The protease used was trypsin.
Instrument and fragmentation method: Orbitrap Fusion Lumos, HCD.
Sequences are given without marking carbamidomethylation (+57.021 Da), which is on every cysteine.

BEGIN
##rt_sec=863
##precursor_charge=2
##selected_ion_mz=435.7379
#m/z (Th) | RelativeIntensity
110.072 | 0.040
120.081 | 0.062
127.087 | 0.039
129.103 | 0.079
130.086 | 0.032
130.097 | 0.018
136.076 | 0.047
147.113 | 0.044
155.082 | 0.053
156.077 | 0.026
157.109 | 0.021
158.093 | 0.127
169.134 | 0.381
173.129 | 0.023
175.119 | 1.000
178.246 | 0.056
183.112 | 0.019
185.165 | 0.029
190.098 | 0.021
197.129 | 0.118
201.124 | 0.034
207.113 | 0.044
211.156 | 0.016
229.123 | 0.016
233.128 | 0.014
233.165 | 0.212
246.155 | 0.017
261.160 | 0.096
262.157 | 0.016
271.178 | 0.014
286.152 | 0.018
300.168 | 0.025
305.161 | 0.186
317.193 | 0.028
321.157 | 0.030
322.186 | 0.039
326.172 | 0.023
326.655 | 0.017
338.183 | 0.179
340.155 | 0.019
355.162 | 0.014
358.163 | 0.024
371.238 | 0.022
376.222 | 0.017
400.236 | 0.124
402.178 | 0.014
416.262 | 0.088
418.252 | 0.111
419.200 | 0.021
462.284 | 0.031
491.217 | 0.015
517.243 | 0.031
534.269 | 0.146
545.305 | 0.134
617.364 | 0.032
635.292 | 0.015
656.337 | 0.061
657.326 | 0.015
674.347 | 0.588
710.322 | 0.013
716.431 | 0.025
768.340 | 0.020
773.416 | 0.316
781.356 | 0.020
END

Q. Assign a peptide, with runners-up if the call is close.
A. PVEEVAAR - confident, 99%

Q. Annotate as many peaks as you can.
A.
175.12,y1
674.35,y6
169.13,a2
773.42,y7
545.31,y5
158.09,y1-NH3
197.13,b2
416.26,y4
656.34,y6-H2O
317.19,y3
300.17,y3-NH3
358.16,internal VEE
326.17,b3
157.11,y1-H2O
246.16,y2
657.33,y6-NH3

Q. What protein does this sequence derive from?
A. Adenine deaminase (ade, Q2RL95), residues 535 to 542; it is shared, with other genes numbering 1.

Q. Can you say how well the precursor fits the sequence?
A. theoretical_mz=435.7376; error=+0.6 ppm.

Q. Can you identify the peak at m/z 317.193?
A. The m/z 317.193 peak is y3, meaning the last 3 residues (AAR), charge 1+.